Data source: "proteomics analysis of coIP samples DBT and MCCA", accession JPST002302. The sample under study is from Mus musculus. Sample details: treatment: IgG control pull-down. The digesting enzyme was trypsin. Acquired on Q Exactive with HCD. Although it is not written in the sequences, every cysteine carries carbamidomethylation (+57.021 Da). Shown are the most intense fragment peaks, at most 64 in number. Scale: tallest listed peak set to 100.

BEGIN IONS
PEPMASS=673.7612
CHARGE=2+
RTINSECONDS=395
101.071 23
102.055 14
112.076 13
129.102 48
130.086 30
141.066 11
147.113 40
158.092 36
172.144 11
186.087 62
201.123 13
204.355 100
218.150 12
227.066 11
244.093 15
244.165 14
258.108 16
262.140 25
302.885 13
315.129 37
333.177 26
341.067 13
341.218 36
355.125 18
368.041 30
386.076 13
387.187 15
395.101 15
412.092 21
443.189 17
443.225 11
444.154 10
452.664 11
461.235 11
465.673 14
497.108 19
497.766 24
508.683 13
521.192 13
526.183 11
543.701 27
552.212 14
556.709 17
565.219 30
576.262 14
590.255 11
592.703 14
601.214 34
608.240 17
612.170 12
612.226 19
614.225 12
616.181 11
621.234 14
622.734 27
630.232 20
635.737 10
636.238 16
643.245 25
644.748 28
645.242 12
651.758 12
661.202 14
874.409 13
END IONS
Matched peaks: 147.11 [y1 +K], 262.14 [y2 +D], 333.18 [y3 +A], 461.24 [y4 +Q], 186.09 [b2 +NA], 315.13 [b3 +E], 443.19 [b4 +Q], 590.26 [b5 +F], 129.10 [y1-H2O], 130.09 [y1-NH3], 443.23 [y4-H2O], 444.15 [y7-NH3(2+)], 158.09 [a2], 368.04 [int(D[+52.9115]QA)], 101.07 [immonium Q], 102.06 [immonium E]
ID: NAEQFKDQADK with an iron(III) ion in place of three protons (+52.911 Da) (unlocalised)
Est. probability: 0.90
Organism: Mus musculus; Measured neutral mass: 1345.508 Da